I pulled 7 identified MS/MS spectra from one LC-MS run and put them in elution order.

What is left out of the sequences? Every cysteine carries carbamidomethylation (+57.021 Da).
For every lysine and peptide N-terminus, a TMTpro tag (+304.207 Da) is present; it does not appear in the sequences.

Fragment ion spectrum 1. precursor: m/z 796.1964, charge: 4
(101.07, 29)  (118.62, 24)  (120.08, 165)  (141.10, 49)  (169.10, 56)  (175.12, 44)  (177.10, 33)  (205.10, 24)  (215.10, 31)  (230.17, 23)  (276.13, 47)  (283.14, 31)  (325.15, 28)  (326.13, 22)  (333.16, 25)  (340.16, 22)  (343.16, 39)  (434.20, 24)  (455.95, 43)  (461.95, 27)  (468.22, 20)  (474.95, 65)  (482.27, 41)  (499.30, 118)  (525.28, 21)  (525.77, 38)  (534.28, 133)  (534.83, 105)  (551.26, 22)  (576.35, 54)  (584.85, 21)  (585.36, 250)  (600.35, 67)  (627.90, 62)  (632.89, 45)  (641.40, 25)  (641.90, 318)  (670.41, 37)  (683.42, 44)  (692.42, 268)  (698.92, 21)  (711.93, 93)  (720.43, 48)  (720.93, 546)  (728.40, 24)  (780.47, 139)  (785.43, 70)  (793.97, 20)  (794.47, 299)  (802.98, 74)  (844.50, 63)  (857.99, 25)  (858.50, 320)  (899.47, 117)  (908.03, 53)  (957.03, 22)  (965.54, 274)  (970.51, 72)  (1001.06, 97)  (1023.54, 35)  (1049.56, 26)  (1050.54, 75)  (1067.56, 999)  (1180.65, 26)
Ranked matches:
1. TKTETITGFQVDAIPANGQTPVQR as its M+1 isotope: very high
Molecular formula: C127[13C]14H232N34[15N]4O44
Matched intensity: 86%
Peak identities:
y(10)	1067.56
b(8)++	720.93
b(10)++	858.50
b(6)++	641.90
b(9)++	794.47
b(12)++	965.54
b(7)++	692.42
b(5)++	585.36
F immonium	120.08
y(10)++	534.28
y(4)	499.30
y(8)	899.47
b(4)++	534.83
b(13)++	1001.06
b(8)-H2O++	711.93
y(10)-NH3	1050.54
y(9)	970.51
y(7)	785.43
y(5)	600.35
internal PA	169.10
b(5)-H2O++	576.35
b(11)++	908.03
internal PA-CO	141.10
internal FQ	276.13
b(6)-H2O++	632.89
y(1)	175.12
b(7)-H2O++	683.42
y(4)-NH3	482.27
internal QVD	343.16
y(10)-NH3++	525.77
internal GF-CO	177.10
internal PAN	283.14
internal VD	215.10
Q immonium	101.07
y(11)	1180.65
y(10)-H2O	1049.56
internal GFQ	333.16
y(6)	728.40
internal GF	205.10
internal TGFQ	434.20
b(12)-NH3++	957.03
internal PANG	340.16
y(10)-H2O++	525.28
internal PANGQ	468.22

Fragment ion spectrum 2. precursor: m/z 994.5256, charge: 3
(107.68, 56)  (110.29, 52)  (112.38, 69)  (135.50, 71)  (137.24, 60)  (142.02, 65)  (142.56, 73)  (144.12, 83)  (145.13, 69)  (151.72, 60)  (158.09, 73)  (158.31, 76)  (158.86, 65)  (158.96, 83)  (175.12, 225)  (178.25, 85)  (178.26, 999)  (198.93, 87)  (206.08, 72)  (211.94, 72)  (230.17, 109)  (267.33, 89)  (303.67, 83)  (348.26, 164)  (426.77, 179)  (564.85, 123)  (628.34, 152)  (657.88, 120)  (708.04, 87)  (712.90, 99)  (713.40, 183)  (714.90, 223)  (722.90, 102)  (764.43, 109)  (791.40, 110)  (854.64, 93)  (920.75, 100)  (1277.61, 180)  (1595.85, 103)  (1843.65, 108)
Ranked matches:
1. KDLYAN[Deamidated]NVLSGGTTM[Oxidation]YPGIADR: high
Molecular formula: C118[13C]14H211N29[15N]4O42S
Matched intensity: 30%
Peak identities:
y(1)	175.12
b(7)++	714.90
y(13)-CH4SO	1277.61
b(2)++	426.77
y(6)	628.34
b(4)++	564.85
b(6)++	657.88
y(7)	791.40
b(8)++	764.43
y(1)-NH3	158.09

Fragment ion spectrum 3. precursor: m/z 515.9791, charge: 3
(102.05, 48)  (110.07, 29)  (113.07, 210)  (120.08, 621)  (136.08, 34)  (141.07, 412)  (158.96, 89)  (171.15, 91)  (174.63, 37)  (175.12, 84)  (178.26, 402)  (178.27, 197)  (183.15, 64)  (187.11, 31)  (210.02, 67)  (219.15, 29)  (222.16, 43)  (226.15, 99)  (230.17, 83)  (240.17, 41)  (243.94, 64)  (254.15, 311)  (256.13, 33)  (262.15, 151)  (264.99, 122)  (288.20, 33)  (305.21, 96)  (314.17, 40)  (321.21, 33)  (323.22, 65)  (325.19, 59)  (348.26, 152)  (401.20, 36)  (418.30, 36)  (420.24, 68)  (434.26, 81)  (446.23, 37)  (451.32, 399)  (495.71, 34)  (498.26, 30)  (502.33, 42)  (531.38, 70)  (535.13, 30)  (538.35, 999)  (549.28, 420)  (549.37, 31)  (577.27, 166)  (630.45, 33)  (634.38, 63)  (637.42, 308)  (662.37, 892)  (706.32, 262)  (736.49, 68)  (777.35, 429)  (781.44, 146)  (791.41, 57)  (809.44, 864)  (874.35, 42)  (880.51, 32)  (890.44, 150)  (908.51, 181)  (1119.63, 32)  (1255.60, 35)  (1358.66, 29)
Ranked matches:
1. EDLFVVSK as its M+1 isotope: very high
Molecular formula: C59[13C]14H119N11[15N]4O20
Matched intensity: 53%
Peak identities:
y(2)	538.35
b(3)	662.37
b(4)	809.44
F immonium	120.08
b(2)	549.28
y(1)	451.32
y(3)	637.42
b(5)	908.51
a(4)	781.44
intact tag	305.21
b(1)	434.26
y(4)	736.49
a(3)	634.38
E immonium	102.05
a(5)	880.51
internal VS	187.11

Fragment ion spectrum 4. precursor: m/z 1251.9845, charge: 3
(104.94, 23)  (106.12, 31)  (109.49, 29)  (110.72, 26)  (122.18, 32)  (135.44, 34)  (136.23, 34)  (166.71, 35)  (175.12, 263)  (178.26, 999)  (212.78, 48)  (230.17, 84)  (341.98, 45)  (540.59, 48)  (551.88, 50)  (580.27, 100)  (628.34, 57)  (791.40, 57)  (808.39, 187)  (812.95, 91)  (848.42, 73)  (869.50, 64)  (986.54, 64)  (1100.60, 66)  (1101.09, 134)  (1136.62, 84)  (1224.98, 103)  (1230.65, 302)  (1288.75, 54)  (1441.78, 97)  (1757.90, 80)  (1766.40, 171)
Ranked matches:
1. CDIDIRKDLYANNVLSGGTTM[Oxidation]YPGIADR as its M+1 isotope: high
Molecular formula: C149[13C]14H264N40[15N]4O52S2
Matched intensity: 30%
Peak identities:
y(1)	175.12
b(4)	808.39
b(13)++ isotope	1101.09
b(2)	580.27
b(8)++	812.95
b(13)++	1100.60
b(11)++	986.54
b(9)++	869.50
y(7)	791.40
y(6)	628.34

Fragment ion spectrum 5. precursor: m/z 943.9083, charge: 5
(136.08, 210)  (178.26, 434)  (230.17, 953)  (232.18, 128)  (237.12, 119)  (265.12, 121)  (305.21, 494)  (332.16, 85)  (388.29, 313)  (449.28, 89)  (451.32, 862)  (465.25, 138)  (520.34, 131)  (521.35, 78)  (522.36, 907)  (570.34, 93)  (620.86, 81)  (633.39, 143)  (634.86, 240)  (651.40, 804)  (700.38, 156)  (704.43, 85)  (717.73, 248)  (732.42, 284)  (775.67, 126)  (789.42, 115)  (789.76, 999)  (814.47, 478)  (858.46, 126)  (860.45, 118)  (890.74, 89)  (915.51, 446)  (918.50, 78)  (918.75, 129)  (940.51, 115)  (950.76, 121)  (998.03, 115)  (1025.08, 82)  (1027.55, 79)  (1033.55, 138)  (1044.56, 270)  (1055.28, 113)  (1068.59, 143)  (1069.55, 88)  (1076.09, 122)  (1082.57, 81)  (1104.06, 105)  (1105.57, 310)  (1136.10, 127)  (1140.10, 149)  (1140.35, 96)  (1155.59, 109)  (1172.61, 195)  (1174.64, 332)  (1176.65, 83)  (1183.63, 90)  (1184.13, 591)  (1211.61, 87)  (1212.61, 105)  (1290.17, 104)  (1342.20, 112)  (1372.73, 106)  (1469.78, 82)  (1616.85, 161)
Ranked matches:
1. CKLEEMGFKDTDPDSKPFSLQETYEAK as its M+1 isotope: very high
Molecular formula: C179[13C]35H338N38[15N]10O64S2
Matched intensity: 67%
Peak identities:
b(12)+++	789.76
y(2)	522.36
y(1)	451.32
y(3)	651.40
b(12)++	1184.13
intact tag	305.21
y(4)	814.47
y(5)	915.51
y(15)++	1174.64
internal PDSK	732.42
y(6)	1044.56
b(10)+++	717.73
b(5)++	634.86
Y immonium	136.08
y(7)	1172.61
y(11)	1616.85
b(6)++	700.38
y(3)-H2O	633.39
y(13)++	1068.59
b(1)	465.25
b(16)+++	1033.55
internal SK	520.34
b(10)++	1076.09
internal TY	265.12
internal TY-CO	237.12
b(14)+++	860.45
y(7)-NH3	1155.59
y(9)	1372.73
b(14)++	1290.17
b(4)++	570.34
b(2)++	449.28
internal PFS	332.16
y(12)++	1025.08

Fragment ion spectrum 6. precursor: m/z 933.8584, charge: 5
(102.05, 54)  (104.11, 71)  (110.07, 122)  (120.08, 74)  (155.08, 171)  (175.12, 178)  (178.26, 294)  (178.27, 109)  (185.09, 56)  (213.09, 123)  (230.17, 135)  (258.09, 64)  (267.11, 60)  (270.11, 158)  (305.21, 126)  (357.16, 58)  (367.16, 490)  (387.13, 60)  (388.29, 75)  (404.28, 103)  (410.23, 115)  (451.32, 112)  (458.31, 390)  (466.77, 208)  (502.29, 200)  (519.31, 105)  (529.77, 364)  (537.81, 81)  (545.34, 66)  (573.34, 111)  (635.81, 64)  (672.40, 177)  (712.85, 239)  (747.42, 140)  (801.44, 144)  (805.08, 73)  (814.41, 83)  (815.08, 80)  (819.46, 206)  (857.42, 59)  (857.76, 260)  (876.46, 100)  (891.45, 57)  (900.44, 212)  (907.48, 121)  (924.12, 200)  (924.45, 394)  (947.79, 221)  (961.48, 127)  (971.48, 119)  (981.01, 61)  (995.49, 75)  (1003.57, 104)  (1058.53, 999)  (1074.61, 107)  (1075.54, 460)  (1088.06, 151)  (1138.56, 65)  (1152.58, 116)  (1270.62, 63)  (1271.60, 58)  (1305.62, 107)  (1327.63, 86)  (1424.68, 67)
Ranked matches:
1. VDIDEFDENKFVDEHEEAAAAAGEPGPDPCEVDGLLR as its M+1 isotope: high
Molecular formula: C189[13C]14H309N47[15N]4O72S
Matched intensity: 71%
Peak identities:
y(9)	1058.53
internal PGPD	367.16
b(18)+++ isotope	924.45
y(4)	458.31
y(9)++	529.77
b(16)+++ isotope	857.76
y(13)++	712.85
b(19)+++	947.79
b(17)+++	900.44
b(18)+++	924.12
y(1)	175.12
y(6)	672.40
internal PG	155.08
internal GPD	270.11
b(13)++	1088.06
y(7)	801.44
b(4)	747.42
y(8)	961.48
intact tag	305.21
internal PD	213.09
H immonium	110.07
b(10)++	907.48
b(20)+++	971.48
b(14)++	1152.58
y(5)	573.34
b(2)	519.31
b(1)	404.28
b(5)	876.46
y(12)	1327.63
b(15)+++	814.41
F immonium	120.08
y(13)	1424.68
b(7)	1138.56
y(11)++	635.81
internal PC	258.09
y(11)	1270.62
b(11)++	981.01
internal PCE	387.13
internal EH	267.11
b(16)+++	857.42
internal PD-CO	185.09
E immonium	102.05

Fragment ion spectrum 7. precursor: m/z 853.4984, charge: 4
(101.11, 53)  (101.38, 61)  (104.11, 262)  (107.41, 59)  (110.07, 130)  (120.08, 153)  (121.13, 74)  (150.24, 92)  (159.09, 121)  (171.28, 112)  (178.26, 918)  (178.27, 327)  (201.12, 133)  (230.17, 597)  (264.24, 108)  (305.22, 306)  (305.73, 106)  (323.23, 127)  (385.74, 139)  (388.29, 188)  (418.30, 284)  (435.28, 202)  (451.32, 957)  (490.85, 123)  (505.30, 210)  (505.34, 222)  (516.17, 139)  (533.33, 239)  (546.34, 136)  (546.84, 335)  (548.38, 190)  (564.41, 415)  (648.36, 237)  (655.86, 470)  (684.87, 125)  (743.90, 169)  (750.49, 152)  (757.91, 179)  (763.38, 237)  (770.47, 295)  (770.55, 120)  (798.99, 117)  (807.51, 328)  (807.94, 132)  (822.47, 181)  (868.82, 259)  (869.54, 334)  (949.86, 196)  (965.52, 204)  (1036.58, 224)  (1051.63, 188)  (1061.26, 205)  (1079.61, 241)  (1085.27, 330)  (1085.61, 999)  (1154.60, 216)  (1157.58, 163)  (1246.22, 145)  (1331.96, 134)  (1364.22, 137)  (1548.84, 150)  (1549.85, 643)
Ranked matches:
1. IDDDKDGFVTVDELKGWIK as its M+1 isotope: high
Molecular formula: C131[13C]28H253N27[15N]8O45
Matched intensity: 28%
Peak identities:
y(1)	451.32
b(6)++	655.86
y(2)	564.41
y(4)	807.51
intact tag	305.22
b(1)	418.30
b(2)	533.33
b(3)	648.36
b(4)	763.38
a(2)	505.34
b(8)++	757.91
F immonium	120.08
W immonium	159.09
y(8)++	798.99

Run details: Species of origin: Mus musculus. Sample details: material: heart. The digesting enzyme was trypsin. Instrument: Orbitrap Fusion Lumos, HCD.